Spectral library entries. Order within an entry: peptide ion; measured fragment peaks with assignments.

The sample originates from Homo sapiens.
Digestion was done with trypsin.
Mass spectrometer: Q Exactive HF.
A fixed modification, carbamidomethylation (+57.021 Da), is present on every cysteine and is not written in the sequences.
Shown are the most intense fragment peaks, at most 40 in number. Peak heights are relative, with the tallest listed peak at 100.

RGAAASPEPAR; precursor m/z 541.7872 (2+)
peak 110.0717 / 46
peak 112.0873 / 8 "R-NH3 immonium"
peak 115.0867 / 8
peak 129.1025 / 74
peak 130.0871 / 8
peak 147.1129 / 24
peak 157.1086 / 19 "y1-H2O"
peak 159.1128 / 11
peak 169.0968 / 18 "int(PA)"
peak 175.1191 / 100 "y1"
peak 187.1081 / 9
peak 197.1283 / 74
peak 208.4582 / 9
peak 266.1242 / 9
peak 326.1821 / 44 "y3-NH3"
peak 343.2089 / 93 "y3"
peak 350.1445 / 10
peak 361.2176 / 8
peak 391.7077 / 17
peak 427.2374 / 35 "b5"
peak 460.2869 / 7
peak 477.7472 / 7
peak 514.2731 / 18 "b6"
peak 523.2250 / 8
peak 533.2770 / 86 "p-NH3 2+"
peak 569.3107 / 9
peak 588.3465 / 25
peak 695.3463 / 10
peak 712.3777 / 49 "a8"
peak 716.4055 / 30
peak 722.3674 / 7
peak 723.3414 / 10 "b8-NH3"
peak 727.3658 / 7
peak 740.3655 / 80 "b8"
peak 782.4103 / 18
peak 880.4506 / 16
peak 908.4590 / 8 "b10"
peak 926.4704 / 23 "y10"
peak 983.4658 / 9
peak 1023.5146 / 9
Posterior probability: 99%